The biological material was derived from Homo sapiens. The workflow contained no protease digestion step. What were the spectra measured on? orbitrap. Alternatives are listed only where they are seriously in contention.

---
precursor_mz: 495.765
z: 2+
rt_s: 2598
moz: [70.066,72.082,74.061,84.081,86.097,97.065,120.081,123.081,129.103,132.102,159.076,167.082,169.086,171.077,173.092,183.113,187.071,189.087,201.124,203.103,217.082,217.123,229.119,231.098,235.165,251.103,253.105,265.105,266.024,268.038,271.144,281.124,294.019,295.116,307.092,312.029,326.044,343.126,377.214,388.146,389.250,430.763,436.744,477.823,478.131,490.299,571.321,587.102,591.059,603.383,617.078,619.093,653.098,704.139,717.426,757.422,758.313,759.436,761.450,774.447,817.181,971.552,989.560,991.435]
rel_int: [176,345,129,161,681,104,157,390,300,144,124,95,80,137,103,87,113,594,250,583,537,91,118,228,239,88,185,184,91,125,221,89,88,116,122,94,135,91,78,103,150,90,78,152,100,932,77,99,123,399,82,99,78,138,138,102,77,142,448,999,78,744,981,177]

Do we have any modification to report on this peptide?
None to report.

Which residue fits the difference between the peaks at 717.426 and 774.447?
The match is glycine (G): gap 57.021, residue mass 57.021.

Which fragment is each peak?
[(132.102, "y1 +I"), (389.250, "y3 +TR"), (490.299, "y4 +T"), (603.383, "y5 +I"), (717.426, "y6 +N"), (774.447, "y7 +G"), (217.082, "b2 +SE"), (388.146, "b4 +GN"), (757.422, "y7-NH3"), (189.087, "a2"), (74.061, "imm(T)"), (86.097, "imm(L/I)")]

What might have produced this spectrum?
1) SEGNITTRI | 99%

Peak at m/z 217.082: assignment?
Ion b2 is the peak at m/z 217.082: the first 2 residues (SE), charge 1+.

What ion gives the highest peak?
m/z 774.447 is identified as y7, representing the last 7 residues (GNITTRI), charge 1+.